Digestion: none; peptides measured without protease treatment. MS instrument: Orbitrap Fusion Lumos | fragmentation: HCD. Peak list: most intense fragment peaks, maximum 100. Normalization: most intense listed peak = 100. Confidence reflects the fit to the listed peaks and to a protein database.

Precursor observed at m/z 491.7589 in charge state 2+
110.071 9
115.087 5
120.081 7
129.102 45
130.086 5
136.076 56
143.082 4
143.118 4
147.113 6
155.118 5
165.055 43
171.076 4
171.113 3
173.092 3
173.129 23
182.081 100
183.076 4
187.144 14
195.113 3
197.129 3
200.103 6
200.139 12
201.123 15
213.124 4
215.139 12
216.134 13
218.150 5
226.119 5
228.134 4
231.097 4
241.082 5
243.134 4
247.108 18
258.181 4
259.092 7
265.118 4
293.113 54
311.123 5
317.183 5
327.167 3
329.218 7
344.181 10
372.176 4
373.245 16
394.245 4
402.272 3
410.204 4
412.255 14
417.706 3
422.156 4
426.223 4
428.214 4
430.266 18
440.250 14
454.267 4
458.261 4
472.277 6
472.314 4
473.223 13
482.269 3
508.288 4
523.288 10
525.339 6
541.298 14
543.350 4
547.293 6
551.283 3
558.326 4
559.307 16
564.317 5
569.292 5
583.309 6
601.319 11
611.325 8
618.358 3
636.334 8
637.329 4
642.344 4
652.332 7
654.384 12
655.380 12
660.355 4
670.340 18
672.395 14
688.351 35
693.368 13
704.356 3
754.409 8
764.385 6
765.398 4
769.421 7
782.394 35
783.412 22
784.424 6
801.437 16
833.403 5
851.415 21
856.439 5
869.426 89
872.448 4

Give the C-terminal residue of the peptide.
Tyrosine (Y)

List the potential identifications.
ISKTIEEY
Est. probability: 99%

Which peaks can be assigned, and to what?
- imm Y, 136.076
- a_2, 173.129
- y_1, 182.081
- int(TI-CO), 187.144
- int(TI-H2O), 197.129
- b_2, 201.123
- int(TI), 215.139
- int(SK), 216.134
- int(EE-CO), 231.097
- int(EE-H2O), 241.082
- int(IE), 243.134
- int(EE), 259.092
- y_2-H2O, 293.113
- y_2, 311.123
- int(SKT), 317.183
- b_3, 329.218
- int(TIE), 344.181
- int(IEE), 372.176
- a_4, 402.272
- b_4-H2O, 412.255
- y_3-H2O, 422.156
- b_4, 430.266
- int(KTIE), 472.277
- int(TIEE), 473.223
- b_5-H2O, 525.339
- b_5, 543.350
- b_6-H2O, 654.384
- b_6, 672.395
- y_6-H2O, 764.385
- y_6, 782.394
- b_7, 801.437
- y_7-H2O, 851.415
- y_7, 869.426

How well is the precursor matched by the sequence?
Calculated m/z 491.7582 implies an error of +1.4 ppm.

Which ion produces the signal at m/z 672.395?
The ion b_6 accounts for m/z 672.395: the first 6 residues (ISKTIE), charge 1+.